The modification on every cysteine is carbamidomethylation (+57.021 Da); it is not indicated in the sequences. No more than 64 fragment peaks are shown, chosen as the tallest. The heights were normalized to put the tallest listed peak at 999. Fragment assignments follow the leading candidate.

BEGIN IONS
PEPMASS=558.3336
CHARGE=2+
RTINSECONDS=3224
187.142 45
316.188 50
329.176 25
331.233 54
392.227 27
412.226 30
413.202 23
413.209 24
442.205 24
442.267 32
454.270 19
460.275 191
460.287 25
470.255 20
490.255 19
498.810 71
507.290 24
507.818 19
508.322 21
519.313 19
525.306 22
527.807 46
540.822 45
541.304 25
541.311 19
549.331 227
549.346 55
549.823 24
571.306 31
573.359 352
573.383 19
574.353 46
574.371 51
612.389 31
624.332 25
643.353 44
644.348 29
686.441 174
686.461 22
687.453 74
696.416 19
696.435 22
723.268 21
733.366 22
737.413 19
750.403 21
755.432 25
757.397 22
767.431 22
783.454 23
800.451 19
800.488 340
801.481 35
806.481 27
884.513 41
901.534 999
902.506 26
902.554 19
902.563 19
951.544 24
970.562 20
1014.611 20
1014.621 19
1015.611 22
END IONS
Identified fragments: y3 at 331.233, y4 at 460.275, y5 at 573.359, y6 at 686.441, y7 at 800.488, y8 at 901.534, y9 at 1014.621, y9 2+ at 507.818, b3 at 316.188, y4-H2O at 442.267, y7-NH3 at 783.454, y7-NH3 2+ at 392.227, y8-NH3 at 884.513, y9-H2O 2+ at 498.810, b4-NH3 at 413.202, b5-H2O at 525.306, b7-H2O at 767.431, b9-H2O at 951.544, a2 at 187.142, prec-H2O 2+ at 549.331, prec-NH3 2+ at 549.823, y9 2+ M+1 at 508.322
Peptide candidates: {"TLTNIIEALK": "99%"}
Molecular formula: C50H90N12O16
Bond coverage: 7 of 9
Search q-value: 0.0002
Organism: Candidatus Lokiarchaeum

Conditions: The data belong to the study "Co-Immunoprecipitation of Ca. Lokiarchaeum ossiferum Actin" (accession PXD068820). This one is from Candidatus Lokiarchaeum ossiferum. Sample conditions: material: formaldehyde-crosslinked cell lysate; treatment: anti-Lokiactin antibody pull-down; extract: immunoprecipitation, on-bead digest. Digestion protease: trypsin. Which instrument? timsTOF HT.